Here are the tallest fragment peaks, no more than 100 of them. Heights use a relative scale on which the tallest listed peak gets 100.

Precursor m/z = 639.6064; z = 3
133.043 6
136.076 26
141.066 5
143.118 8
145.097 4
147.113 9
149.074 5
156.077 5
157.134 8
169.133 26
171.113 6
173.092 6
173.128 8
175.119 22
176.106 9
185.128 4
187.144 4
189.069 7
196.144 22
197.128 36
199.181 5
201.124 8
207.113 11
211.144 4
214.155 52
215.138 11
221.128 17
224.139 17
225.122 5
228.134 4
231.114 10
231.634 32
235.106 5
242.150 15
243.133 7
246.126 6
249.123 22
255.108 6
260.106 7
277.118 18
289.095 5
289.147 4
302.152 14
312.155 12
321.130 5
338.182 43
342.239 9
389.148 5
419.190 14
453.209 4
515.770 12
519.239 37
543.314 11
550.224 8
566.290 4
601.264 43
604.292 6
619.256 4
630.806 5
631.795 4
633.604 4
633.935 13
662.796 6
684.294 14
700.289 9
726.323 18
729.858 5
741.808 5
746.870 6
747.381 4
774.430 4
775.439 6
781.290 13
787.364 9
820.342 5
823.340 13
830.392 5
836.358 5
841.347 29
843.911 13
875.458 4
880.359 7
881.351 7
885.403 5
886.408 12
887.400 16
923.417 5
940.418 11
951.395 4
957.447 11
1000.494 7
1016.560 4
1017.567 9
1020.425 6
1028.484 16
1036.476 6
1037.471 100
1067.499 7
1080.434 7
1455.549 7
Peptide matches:
1. DRYDC(+57.02)AVAEMEDMRR	very high
Formula: C75H121N25O28S3
Calculated mass: 1915.7975 Da
Residues the ladder does not order: C5-A6, M10-E11, M13-R14
Interpreted peaks: C(cam) immonium 133.043, Y immonium 136.076, y1+ 175.119, y3++ 231.634, int AVA 242.150, b2-NH3+ 255.108, y4++ 289.147, y6++ 419.190, b4+ 550.224, y14+++ 601.264, precursor-H2O+++ 633.604, precursor-NH3+++ 633.935, y11++ 684.294, y12++ 741.808, b6+ 781.290, y6-NH3+ 820.342, y13++ 823.340, b7+ 880.359, b8+ 951.395, y8-NH3+ 1020.425, b9+ 1080.434, b12+ 1455.549

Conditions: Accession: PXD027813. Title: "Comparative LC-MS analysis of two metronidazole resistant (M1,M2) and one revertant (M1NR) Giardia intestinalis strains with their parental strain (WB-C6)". The biological material was derived from Giardia lamblia ATCC 50803. Recorded for this sample: material: trophozoite cells; medium: TYI-S-33; strain: WB-C6; genotype: parental, metronidazole sensitive. Digestion of the proteins employed trypsin. Instrument and fragmentation method: Q Exactive Plus, HCD.